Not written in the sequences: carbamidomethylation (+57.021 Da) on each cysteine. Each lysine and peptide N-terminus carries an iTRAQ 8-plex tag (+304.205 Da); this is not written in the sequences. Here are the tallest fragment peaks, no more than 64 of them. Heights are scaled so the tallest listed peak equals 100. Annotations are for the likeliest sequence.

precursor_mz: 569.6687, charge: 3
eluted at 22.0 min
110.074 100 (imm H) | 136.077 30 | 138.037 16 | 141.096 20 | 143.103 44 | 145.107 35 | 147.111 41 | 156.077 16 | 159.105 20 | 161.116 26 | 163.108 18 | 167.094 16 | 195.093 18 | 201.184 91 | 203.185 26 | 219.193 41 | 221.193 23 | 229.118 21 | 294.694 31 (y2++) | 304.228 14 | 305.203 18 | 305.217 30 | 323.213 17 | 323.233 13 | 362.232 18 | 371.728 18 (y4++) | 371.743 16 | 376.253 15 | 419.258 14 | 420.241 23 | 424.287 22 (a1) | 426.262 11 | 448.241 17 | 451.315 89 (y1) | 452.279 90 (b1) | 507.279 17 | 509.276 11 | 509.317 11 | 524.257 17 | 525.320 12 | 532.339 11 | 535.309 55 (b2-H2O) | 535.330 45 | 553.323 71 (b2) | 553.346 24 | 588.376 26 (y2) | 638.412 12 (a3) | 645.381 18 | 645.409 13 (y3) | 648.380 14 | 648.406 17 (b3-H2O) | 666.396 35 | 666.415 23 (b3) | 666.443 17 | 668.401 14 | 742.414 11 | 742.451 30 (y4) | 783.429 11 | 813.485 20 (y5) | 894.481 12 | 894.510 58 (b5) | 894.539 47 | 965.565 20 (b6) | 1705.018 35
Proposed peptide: FTILDAPGHK
Match probability: 0.99
Lower-ranked matches: none
Mods: only the fixed ones; Chemical formula: C65[13C]14H127N19[15N]2O20; Calculated mass: 1705.9977 Da; Precursor mass error: -7.8 ppm; Backbone bonds with an ion: 8 of 9; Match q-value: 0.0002; Neutral mass: 1705.984 Da; Order taken from the database: L4-D5

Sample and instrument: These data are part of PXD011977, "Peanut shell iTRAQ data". The sample under study is from Arachis hypogaea. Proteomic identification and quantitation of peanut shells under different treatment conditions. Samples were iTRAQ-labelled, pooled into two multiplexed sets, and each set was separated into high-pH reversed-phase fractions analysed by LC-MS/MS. The enzyme used for digestion was trypsin. The experiment used TripleTOF 5600 as its mass spectrometer.